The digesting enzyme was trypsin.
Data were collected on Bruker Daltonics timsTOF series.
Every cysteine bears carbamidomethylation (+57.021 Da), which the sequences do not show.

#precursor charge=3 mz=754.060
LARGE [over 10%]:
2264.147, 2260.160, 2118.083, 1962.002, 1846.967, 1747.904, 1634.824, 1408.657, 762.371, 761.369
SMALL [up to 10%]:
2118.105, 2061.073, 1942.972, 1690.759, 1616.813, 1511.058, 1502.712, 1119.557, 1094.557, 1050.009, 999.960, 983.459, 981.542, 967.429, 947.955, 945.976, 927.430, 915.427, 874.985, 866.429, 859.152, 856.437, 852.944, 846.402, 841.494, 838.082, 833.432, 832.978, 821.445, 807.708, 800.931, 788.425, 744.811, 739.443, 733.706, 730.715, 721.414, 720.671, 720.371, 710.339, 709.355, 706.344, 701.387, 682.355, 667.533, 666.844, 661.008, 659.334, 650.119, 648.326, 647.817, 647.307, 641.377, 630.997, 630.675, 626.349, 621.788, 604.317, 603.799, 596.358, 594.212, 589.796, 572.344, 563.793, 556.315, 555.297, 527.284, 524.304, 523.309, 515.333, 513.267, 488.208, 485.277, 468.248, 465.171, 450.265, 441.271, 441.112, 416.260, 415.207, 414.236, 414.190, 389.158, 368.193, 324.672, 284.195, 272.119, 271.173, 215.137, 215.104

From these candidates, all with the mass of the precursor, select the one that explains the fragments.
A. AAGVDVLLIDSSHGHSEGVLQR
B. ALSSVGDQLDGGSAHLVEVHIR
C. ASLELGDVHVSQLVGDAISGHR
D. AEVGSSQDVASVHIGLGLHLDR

Chosen: A (AAGVDVLLIDSSHGHSEGVLQR). Ion types: b and y; matched: 20 for A, 0 for B, 0 for C and 0 for D.

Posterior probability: 99%
Assigned peaks: 414.190 (b5) | 416.260 (y3) | 441.271 (DVLL internal) | 513.267 (b6) | 515.333 (y4) | 572.344 (y5) | 603.799 (y11++) | 626.349 (b7) | 647.307 (y12++) | 659.334 (b14-H2O++) | 701.387 (y6) | 721.414 (b8-H2O) | 739.443 (b8) | 761.369 (y14++) | 788.425 (y7) | 1119.557 (y10) | 1408.657 (y13) | 1616.813 (y15-H2O) | 1634.824 (y15) | 1747.904 (y16) | 1846.967 (y17) | 1962.002 (y18) | 2061.073 (y19) | 2118.083 (y20) | 2260.160 (precursor)